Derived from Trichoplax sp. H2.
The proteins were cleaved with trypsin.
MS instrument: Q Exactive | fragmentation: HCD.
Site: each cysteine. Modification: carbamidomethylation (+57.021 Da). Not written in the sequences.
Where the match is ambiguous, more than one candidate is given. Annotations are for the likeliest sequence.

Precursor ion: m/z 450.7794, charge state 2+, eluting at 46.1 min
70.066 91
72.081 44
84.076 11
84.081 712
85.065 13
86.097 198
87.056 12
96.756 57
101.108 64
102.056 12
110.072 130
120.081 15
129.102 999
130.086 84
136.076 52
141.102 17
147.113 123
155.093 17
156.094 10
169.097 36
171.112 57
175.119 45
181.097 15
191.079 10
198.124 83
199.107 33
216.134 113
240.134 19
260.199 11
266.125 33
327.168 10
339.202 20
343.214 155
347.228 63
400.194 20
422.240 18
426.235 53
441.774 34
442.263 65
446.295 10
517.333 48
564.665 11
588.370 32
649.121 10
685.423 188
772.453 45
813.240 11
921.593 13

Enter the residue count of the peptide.
Peptide length = 9 residues.

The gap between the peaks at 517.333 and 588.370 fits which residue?
That is a gap of 71.037, so it matches alanine (A) (residue mass 71.037).

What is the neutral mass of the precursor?
Applying (m/z − 1.00728) × 2 yields 899.544 Da.

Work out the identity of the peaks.
y1 at 147.11, y2 at 260.20, y3 at 347.23, y4 at 446.30, y5 at 517.33, y6 at 588.37, y7 at 685.42, y7++ at 343.21, y8 at 772.45, b2 at 216.13, y1-H2O at 129.10, y1-NH3 at 130.09, b2-H2O at 198.12, b2-NH3 at 199.11, a1 at 101.11, prec-H2O++ at 441.77, prec-NH3++ at 442.26, PAA internal at 240.13, SPAA internal at 327.17, PAAV internal at 339.20, PAAVS internal at 426.24, imm. P at 70.07, imm. V at 72.08, imm. K-NH3 at 84.08, imm. L/I at 86.10

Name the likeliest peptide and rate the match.
  KSPAAVSIK	firm

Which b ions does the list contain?
b2.